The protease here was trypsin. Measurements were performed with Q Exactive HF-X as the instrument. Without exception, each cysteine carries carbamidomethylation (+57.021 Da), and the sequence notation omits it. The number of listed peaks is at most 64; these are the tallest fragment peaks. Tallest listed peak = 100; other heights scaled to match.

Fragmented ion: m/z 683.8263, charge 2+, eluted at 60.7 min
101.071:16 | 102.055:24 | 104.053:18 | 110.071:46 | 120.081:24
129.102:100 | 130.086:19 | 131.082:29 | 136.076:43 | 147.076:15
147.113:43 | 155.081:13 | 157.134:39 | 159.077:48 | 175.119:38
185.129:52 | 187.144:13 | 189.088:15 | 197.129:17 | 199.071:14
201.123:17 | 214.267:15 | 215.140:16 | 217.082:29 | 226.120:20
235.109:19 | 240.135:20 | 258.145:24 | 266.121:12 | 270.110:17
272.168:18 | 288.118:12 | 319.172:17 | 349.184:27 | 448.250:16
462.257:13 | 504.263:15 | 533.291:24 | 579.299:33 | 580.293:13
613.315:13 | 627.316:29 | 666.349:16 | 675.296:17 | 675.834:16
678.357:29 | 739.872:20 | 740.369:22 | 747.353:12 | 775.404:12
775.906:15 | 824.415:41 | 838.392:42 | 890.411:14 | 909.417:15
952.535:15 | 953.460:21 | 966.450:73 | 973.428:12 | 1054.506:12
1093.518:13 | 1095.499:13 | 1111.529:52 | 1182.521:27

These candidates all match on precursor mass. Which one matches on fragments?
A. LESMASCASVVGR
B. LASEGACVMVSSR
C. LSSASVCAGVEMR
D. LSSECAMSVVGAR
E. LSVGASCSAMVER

B, LASEGACVMVSSR.

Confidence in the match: high
Fragment matches: 175.12 y(1); 349.18 y(3); 448.25 y(4); 579.30 y(5); 678.36 y(6); 838.39 y(7); 909.42 y(8); 966.45 y(9); 1095.50 y(10); 1182.52 y(11); 185.13 b(2); 157.13 a(2); 270.11 ASE-H2O internal; 288.12 ASE internal; 102.06 imm(E); 104.05 imm(M)